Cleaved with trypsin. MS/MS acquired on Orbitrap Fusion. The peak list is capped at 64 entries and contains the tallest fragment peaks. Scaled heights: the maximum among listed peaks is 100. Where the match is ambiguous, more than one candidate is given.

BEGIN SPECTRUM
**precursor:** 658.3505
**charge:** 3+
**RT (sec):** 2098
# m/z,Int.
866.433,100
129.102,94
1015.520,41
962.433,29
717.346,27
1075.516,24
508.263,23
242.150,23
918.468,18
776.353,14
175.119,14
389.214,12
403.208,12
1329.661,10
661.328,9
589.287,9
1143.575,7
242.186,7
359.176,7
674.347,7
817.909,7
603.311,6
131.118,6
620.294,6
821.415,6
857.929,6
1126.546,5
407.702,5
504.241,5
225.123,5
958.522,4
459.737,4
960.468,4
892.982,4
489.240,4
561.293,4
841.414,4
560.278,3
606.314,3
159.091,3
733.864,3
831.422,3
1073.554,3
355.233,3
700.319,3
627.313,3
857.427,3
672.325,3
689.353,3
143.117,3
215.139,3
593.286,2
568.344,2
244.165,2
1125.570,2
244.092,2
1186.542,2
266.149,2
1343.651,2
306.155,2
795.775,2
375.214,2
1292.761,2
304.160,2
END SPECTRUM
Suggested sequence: IKPPAHWQPPFAVDVDR (high)
Chemical formula: C93H137N25O23
Precursor error: -1.1 ppm
Bond coverage: 13 of 16
Ion assignments:
y1 175.119
y3 389.214
y4 504.241
y5 603.311
y6 674.347
y7 821.415
y8 918.468
y8^2 459.737
y9 1015.520
y9^2 508.263
y10 1143.575
y11 1329.661
y12^2 733.864
y14^2 817.909
y15^2 866.433
b2 242.186
b8 958.522
y10-H2O 1125.570
y10-NH3 1126.546
y15-H2O^2 857.427
PPA internal 266.149
PAH internal 306.155
PPAH internal 403.208
PPAHW internal 589.287
PAHWQ internal 620.294
PPFAVD internal 627.313
PPAHWQ internal 717.346
imm W 159.091
y15-H2O^2 iso1 857.929